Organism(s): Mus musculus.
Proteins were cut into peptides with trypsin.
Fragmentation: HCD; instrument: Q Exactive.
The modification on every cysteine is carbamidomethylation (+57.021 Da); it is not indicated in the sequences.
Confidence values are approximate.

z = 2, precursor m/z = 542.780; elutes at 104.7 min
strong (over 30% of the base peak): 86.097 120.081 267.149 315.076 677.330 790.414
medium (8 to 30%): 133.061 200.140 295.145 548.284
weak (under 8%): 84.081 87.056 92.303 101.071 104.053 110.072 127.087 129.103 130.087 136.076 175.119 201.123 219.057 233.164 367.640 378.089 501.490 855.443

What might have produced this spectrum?
FFIEEMIR - confident, 98%

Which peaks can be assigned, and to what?
86.097 is imm L/I; 104.053 is imm M; 120.081 is imm F; 175.119 is y1; 267.149 is a2; 295.145 is b2; 548.284 is y4; 677.330 is y5; 790.414 is y6

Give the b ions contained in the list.
b2.